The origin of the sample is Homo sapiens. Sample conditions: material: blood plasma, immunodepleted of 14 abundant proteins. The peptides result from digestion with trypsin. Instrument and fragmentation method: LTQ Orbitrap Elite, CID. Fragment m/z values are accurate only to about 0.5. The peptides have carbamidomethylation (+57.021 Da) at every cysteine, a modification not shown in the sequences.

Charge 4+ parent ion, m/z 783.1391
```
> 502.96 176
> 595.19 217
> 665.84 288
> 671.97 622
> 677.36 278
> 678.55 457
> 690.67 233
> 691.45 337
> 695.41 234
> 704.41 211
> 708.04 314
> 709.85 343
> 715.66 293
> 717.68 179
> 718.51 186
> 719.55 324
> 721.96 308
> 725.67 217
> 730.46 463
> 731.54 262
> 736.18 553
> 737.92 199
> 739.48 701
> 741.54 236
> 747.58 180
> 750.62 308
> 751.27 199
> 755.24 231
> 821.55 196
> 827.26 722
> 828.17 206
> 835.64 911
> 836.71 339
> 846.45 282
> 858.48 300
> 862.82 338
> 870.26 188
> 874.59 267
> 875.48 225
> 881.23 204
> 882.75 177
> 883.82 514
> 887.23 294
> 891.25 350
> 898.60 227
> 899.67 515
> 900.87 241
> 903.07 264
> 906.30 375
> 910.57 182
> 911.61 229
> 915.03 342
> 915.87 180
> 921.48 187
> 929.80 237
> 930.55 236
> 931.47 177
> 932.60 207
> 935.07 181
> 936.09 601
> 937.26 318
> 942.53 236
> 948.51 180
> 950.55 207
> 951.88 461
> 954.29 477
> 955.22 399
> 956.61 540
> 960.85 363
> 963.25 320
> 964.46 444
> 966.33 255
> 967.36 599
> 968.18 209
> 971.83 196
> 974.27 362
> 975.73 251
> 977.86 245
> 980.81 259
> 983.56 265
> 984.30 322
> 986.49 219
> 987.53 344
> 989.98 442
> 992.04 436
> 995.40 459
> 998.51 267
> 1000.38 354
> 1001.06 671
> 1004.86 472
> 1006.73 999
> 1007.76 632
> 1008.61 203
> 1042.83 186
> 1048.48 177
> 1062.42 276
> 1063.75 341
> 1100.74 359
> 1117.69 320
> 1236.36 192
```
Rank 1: LQETSNW[Dioxidation]LLSQQQADGSFQDLSPVIHR
Est. probability: 35%
Precursor neutral mass: 3128.527 Da
Matched peaks:
736.18  y13(2+)
821.55  y7
835.64  y15(2+)
891.25  b7
899.67  y16(2+)
986.49  b8-H2O
1063.75  y19(2+)
1117.69  b9